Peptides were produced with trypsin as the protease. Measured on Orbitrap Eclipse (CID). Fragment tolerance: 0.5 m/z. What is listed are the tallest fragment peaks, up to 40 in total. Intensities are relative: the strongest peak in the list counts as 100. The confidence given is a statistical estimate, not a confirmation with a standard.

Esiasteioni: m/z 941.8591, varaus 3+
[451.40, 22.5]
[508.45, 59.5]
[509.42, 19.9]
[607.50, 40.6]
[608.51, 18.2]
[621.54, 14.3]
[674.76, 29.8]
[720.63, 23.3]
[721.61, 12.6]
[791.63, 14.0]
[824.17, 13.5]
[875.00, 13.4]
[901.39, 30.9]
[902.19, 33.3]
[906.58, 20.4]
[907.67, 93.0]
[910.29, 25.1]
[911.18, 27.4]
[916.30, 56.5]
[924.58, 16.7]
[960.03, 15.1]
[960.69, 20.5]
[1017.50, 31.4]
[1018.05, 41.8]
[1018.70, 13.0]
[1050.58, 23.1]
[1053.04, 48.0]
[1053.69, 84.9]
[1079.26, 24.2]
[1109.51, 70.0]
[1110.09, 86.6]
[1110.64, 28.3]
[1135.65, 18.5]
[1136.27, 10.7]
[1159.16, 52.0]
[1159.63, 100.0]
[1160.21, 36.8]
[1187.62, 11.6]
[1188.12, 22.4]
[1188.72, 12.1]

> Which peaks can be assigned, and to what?
y1 at 451.40; y2 at 508.45; y2+i at 509.42; y3 at 607.50; y3+i at 608.51; b9^2 at 674.76; y4 at 720.63; y4+i at 721.61; y5 at 791.63; b12^2 at 824.17; y6 at 906.58; b14^2 at 910.29; b16^2 at 1017.50; b18^2 at 1109.51; b20^2 at 1187.62

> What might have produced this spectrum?
  [TMTpro]-TDRVELDVDGELTAVDALVGK[TMTpro] (secure)